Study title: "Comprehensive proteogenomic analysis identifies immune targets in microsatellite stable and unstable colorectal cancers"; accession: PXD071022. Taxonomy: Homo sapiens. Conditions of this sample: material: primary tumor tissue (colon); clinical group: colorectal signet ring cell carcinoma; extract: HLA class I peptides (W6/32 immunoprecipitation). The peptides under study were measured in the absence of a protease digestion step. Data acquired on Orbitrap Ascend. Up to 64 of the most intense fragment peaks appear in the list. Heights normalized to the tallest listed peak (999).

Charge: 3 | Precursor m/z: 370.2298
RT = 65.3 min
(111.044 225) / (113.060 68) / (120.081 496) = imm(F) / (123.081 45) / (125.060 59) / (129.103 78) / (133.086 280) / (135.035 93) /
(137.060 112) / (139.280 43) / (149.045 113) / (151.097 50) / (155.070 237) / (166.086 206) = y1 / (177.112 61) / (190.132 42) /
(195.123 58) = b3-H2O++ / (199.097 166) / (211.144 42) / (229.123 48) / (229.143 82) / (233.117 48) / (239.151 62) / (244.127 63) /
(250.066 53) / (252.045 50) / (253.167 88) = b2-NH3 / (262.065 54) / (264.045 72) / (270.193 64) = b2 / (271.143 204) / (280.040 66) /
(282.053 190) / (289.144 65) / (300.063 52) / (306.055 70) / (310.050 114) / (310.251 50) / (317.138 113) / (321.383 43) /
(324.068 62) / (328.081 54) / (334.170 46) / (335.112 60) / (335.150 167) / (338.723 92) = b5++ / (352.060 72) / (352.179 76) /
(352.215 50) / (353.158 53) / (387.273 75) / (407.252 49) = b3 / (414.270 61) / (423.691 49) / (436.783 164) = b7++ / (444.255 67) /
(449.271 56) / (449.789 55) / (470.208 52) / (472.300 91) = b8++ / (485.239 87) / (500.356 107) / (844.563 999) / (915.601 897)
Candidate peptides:
1) RLHLRPVAF (high)
Monoisotopic mass: 1107.6665 Da | Precursor mass error: +0.9 ppm | Explained intensity: 17% | Cleavages seen: 5 of 8 | Residues the ladder does not order: R1-L2, L4-R5, P6-V7